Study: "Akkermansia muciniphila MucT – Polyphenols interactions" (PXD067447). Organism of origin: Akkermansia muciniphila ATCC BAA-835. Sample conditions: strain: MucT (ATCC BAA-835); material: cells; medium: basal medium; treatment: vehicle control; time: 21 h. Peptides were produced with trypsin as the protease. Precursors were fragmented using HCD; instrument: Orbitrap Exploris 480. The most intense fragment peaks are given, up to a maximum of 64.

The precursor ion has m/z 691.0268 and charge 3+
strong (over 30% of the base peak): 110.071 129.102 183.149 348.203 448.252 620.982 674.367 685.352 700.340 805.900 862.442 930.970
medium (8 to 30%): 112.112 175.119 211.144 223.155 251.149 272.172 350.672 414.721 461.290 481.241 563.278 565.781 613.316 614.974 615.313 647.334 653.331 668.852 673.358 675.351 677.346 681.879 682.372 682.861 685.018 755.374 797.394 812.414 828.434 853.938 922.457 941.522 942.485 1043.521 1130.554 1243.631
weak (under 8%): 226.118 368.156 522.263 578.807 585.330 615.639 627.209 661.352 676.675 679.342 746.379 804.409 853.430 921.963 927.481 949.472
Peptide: (+26.02)-IAHLTEHLSTNKHDVSSR
Estimated confidence: 85%
Modifications: an acetaldehyde adduct on the N-terminus
Monoisotopic mass: 2070.0606 Da
Mass error: -1.0 ppm
Explained intensity: 73%
Bond coverage: 12 of 17
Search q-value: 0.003
Protein: Small ribosomal subunit protein uS15 (rpsO, B2UNB0)
Protein positions: 31-48
Taxon: Akkermansia muciniphila
Measured neutral mass: 2070.059 Da
Order not fixed by the main ion series: I1-A2, E6-H7, T10-N11, V15-S17
Annotation:
H immonium 110.071
y16+++ 620.982
y15++ 862.442
y14++ 805.900
b3+ 348.203
y16++ 930.970
y6+ 700.340
precursor-NH3+++ 685.352
a2+ 183.149
y4+ 448.252
y10+ 1130.554
y5+ 563.278
precursor-H2O+++ 685.018
b7+ 828.434
b2+ 211.144
y6++ 350.672
y1+ 175.119
y13++ 755.374
b4+ 461.290
b7++ 414.721
y10++ 565.781
internal HL 251.149
a1+ 112.112
internal HLTE 481.241
b11+ 1243.631
b15-NH3++ isotope 853.938
y9+ 1043.521
b11-H2O++ 613.316
b14++ 812.414
y16-NH3++ 922.457
internal HL-CO 223.155
b8+ 941.522
y9++ 522.263
y16-H2O++ 921.963
internal TEH 368.156
b15-NH3++ 853.430